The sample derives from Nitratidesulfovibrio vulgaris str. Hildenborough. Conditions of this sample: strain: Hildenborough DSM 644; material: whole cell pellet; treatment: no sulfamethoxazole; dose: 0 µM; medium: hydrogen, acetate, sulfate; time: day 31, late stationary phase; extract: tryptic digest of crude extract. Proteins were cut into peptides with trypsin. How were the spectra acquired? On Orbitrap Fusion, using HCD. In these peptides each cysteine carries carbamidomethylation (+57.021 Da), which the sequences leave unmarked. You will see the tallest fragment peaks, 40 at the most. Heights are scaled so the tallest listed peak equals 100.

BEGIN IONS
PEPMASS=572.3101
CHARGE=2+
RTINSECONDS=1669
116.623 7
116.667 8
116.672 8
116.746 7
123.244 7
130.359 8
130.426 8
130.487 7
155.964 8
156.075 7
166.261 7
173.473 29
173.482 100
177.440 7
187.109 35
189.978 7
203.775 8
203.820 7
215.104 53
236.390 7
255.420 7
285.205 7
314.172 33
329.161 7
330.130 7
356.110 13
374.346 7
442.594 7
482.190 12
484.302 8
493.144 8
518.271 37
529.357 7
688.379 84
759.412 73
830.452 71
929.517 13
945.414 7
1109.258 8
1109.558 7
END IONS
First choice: DVVAAGITNQR 0.99
PTMs: none; Formula: C47H82N16O17; Monoisotopic mass: 1142.6044 Da; Precursor error: +1.1 ppm; Backbone bonds with an ion: 5 of 10; Protein: Glycerol kinase (glpK, Q726H4); Cleavage: one end was not made by the enzyme; Order taken from the database: D1-V2, G6-I7, T8-R11
Assigned peaks: 187.11 a(2)+, 215.10 b(2)+, 314.17 b(3)+, 518.27 y(4)+, 688.38 y(6)+, 759.41 y(7)+, 830.45 y(8)+, 929.52 y(9)+